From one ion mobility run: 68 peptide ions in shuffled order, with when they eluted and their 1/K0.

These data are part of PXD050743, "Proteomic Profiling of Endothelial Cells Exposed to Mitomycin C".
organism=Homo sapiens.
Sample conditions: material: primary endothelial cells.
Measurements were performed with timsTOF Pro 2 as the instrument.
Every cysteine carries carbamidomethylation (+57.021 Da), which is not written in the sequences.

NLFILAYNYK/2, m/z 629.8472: 50.4 min, 1/K0 0.942
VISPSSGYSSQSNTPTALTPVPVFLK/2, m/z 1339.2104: 54.5 min, 1/K0 1.341
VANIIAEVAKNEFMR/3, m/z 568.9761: 50.6 min, 1/K0 0.842
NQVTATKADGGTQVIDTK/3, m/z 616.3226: 11.9 min, 1/K0 0.889
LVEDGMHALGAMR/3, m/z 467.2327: 25.8 min, 1/K0 0.758
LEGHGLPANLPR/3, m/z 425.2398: 20.1 min, 1/K0 0.757
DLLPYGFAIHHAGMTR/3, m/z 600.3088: 39.5 min, 1/K0 0.857
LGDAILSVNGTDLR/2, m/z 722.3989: 38.3 min, 1/K0 1.013
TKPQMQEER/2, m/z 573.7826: 5.8 min, 1/K0 0.877
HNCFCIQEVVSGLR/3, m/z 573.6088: 43.2 min, 1/K0 0.835
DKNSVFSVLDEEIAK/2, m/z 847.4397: 48.5 min, 1/K0 1.077
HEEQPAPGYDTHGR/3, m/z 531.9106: 6.7 min, 1/K0 0.869
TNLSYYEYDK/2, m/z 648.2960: 18.9 min, 1/K0 0.949
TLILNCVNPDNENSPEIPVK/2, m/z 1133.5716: 42.1 min, 1/K0 1.221
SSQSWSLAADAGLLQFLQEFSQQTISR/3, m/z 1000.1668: 64.0 min, 1/K0 1.041
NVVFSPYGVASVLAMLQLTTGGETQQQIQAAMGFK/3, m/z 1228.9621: 64.1 min, 1/K0 1.168
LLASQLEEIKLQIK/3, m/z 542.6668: 45.4 min, 1/K0 0.830
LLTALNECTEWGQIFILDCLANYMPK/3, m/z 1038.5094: 64.1 min, 1/K0 1.202
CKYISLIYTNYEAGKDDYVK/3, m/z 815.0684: 35.2 min, 1/K0 1.041
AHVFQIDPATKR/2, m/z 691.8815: 15.4 min, 1/K0 1.007
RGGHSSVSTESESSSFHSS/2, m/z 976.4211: 7.0 min, 1/K0 1.144
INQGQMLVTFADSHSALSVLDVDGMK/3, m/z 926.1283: 57.9 min, 1/K0 0.995
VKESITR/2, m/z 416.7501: 6.3 min, 1/K0 0.783
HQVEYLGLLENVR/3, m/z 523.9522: 41.6 min, 1/K0 0.831
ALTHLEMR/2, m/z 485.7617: 14.2 min, 1/K0 0.858
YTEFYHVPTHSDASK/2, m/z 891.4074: 15.8 min, 1/K0 1.120
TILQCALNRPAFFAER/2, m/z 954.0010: 44.8 min, 1/K0 1.203
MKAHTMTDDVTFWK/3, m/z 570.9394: 27.9 min, 1/K0 0.811
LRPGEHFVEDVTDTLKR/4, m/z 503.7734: 31.3 min, 1/K0 0.836
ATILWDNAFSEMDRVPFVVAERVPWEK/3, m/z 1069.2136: 61.0 min, 1/K0 1.231
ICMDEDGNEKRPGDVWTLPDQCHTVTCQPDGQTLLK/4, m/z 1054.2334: 37.8 min, 1/K0 0.970
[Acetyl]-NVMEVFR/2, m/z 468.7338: 24.3 min, 1/K0 0.828
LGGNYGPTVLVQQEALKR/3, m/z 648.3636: 33.1 min, 1/K0 0.907
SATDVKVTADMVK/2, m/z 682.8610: 17.6 min, 1/K0 0.990
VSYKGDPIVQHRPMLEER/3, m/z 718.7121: 17.7 min, 1/K0 0.955
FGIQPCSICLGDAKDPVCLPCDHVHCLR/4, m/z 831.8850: 42.7 min, 1/K0 1.042
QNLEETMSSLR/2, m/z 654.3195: 28.3 min, 1/K0 0.925
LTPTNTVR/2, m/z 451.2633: 10.9 min, 1/K0 0.798
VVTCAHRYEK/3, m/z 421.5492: 5.8 min, 1/K0 0.697
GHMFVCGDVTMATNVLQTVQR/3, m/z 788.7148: 49.3 min, 1/K0 0.944
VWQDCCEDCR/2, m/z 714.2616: 9.9 min, 1/K0 0.959
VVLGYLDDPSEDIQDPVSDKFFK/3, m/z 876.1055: 53.1 min, 1/K0 0.983
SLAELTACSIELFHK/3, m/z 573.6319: 51.4 min, 1/K0 0.858
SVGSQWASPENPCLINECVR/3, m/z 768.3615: 36.5 min, 1/K0 0.915
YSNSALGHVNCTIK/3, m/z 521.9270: 15.7 min, 1/K0 0.849
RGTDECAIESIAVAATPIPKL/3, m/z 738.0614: 52.8 min, 1/K0 1.027
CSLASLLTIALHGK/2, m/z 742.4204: 58.3 min, 1/K0 1.071
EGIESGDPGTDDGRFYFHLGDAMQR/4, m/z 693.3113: 40.3 min, 1/K0 0.931
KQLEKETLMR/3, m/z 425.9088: 9.0 min, 1/K0 0.770
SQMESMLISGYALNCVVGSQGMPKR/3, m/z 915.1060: 51.4 min, 1/K0 1.134
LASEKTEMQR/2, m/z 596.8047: 6.8 min, 1/K0 0.927
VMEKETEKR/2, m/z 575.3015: 5.1 min, 1/K0 0.878
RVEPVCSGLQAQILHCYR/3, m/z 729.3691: 30.0 min, 1/K0 0.980
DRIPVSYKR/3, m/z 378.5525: 10.0 min, 1/K0 0.715
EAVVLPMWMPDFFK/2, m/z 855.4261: 63.0 min, 1/K0 1.069
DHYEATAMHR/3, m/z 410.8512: 7.1 min, 1/K0 0.729
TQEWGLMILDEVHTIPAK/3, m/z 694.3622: 57.1 min, 1/K0 0.968
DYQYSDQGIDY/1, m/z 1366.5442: 25.8 min, 1/K0 1.541
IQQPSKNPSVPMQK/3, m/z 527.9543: 11.6 min, 1/K0 0.847
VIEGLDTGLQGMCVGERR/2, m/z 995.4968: 34.2 min, 1/K0 1.234
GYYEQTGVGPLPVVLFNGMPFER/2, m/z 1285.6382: 62.1 min, 1/K0 1.302
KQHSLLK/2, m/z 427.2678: 5.7 min, 1/K0 0.774
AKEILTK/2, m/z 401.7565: 7.1 min, 1/K0 0.756
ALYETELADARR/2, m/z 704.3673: 19.0 min, 1/K0 1.015
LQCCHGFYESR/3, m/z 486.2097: 11.5 min, 1/K0 0.809
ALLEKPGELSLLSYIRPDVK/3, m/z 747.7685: 53.0 min, 1/K0 1.047
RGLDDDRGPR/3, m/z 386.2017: 6.2 min, 1/K0 0.741
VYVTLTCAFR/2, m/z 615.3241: 38.2 min, 1/K0 0.929